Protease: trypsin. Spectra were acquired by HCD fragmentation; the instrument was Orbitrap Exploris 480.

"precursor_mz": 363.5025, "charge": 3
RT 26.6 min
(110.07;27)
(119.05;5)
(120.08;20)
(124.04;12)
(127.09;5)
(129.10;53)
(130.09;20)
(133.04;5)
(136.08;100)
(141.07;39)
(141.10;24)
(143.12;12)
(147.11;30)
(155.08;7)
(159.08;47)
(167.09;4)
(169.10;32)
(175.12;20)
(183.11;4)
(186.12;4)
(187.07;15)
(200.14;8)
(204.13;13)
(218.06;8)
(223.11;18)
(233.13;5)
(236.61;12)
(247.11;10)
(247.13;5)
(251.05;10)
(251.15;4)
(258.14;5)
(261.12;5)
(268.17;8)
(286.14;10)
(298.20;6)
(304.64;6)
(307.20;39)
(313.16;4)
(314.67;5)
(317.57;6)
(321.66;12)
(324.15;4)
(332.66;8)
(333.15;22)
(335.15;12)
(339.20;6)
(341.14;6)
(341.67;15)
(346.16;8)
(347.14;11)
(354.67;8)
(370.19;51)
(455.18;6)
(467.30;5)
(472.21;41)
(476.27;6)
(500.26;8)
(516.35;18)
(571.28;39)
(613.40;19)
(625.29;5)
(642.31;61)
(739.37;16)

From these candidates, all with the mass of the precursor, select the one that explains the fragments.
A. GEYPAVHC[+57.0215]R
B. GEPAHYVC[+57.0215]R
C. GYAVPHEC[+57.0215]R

GEYPAVHC[+57.0215]R, option A.

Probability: 99%
Matched peaks: imm Y 136.08 | y(5) 642.31 | y(6)++ 370.19 | a(2) 159.08 | y(3) 472.21 | y(4) 571.28 | internal PA 169.10 | imm H 110.07 | internal PA-CO 141.10 | y(1) 175.12 | y(6) 739.37 | b(2) 187.07 | y(5)++ 321.66 | y(3)++ 236.61 | y(2) 335.15 | y(4)++ 286.14 | internal PAV 268.17 | y(3)-NH3 455.18 | y(6)+++ 247.13 | y(5)-NH3 625.29 | internal YP-CO 233.13 | internal YP 261.12 | imm C(cam) 133.04